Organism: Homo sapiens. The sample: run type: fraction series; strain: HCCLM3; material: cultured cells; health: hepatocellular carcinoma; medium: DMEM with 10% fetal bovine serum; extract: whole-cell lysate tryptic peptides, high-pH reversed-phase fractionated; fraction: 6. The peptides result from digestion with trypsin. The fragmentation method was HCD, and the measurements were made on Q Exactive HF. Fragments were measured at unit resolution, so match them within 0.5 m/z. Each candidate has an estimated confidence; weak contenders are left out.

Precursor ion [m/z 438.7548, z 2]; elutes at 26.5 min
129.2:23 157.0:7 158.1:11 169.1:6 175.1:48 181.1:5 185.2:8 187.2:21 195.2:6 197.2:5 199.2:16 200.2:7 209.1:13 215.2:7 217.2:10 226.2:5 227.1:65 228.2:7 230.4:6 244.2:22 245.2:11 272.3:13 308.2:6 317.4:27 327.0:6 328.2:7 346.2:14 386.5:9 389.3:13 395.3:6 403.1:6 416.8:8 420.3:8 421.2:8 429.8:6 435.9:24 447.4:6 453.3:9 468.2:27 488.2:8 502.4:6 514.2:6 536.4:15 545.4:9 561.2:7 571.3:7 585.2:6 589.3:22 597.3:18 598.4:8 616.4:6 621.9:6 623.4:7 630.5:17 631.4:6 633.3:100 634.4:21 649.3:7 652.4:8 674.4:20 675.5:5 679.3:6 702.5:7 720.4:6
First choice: SRPFTLR [99%]
Precursor error: -3.1 ppm; Matched intensity: 45%; Cleavages seen: 5 of 6; Residues whose order the peaks leave open: S1-R2
Explained peaks: 157.0 [y_1-H2O] | 158.1 [y_1-NH3] | 175.1 [y_1] | 226.2 [b_2-H2O] | 227.1 [b_2-NH3] | 244.2 [b_2] | 317.4 [y_5²⁺] | 389.3 [y_3] | 488.2 [b_4] | 536.4 [y_4] | 571.3 [b_5-H2O] | 589.3 [b_5] | 616.4 [y_5-NH3] | 633.3 [y_5] | 634.4 [y_5 iso1] | 702.5 [b_6]